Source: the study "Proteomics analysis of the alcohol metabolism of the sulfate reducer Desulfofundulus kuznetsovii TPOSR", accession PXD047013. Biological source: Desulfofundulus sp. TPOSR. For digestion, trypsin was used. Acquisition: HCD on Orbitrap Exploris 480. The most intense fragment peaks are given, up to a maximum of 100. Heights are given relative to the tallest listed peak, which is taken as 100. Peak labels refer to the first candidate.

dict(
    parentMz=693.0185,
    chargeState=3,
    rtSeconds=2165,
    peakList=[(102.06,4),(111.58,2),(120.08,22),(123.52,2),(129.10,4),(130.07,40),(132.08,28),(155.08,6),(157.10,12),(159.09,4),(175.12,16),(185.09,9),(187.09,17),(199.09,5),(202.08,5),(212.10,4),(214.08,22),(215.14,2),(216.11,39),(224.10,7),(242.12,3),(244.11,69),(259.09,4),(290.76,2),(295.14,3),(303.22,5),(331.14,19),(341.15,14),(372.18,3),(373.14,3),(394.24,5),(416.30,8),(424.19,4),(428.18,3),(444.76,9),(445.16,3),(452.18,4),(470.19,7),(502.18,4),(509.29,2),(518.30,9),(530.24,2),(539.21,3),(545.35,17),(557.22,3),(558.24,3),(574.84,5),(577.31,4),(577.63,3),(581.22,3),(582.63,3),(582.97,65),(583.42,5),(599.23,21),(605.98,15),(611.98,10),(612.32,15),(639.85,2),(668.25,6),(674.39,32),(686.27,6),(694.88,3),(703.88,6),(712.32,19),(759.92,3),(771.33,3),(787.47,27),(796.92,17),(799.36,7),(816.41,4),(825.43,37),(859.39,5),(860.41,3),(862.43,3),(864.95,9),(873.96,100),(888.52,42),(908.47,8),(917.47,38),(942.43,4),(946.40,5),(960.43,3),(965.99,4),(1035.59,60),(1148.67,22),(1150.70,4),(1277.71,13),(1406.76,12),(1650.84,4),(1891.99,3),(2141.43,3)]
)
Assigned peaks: 102.06 -> imm(E), 120.08 -> imm(F), 155.08 -> internal PG, 157.10 -> internal SP-CO, 159.09 -> imm(W), 175.12 -> y1, 185.09 -> internal SP, 212.10 -> internal PGG, 216.11 -> a2, 224.10 -> internal SPG-H2O, 242.12 -> internal SPG, 244.11 -> b2, 259.09 -> internal EE, 303.22 -> y2, 331.14 -> b3, 341.15 -> internal PGGE, 372.18 -> internal EEI, 373.14 -> internal GGEE, 394.24 -> y6++, 416.30 -> y3, 444.76 -> y7++, 445.16 -> internal GEEE, 470.19 -> internal PGGEE, 509.29 -> y8-H2O++, 518.30 -> y8++, 545.35 -> y4, 574.84 -> y9++, 582.97 -> y15+++, 599.23 -> internal PGGEEE, 611.98 -> y16+++, 612.32 -> y16+++ 13C, 674.39 -> y5, 694.88 -> y11-H2O++, 703.88 -> y11++, 787.47 -> y6, 796.92 -> y13++, 825.43 -> y14++, 864.95 -> y15-H2O++, 873.96 -> y15++, 888.52 -> y7, 908.47 -> y16-H2O++, 917.47 -> y16++, 1035.59 -> y8, 1148.67 -> y9, 1277.71 -> y10, 1406.76 -> y11
Best candidate: GWSPGGEEEIFTLEELKR (near certain, 99%)
Theoretical neutral mass: 2076.0164 Da
Matched intensity: 75%
Protein match: Glutamate--tRNA ligase (gltX, A0A1M6G3F8)
Protein positions: 282-299
Measured neutral mass: 2076.034 Da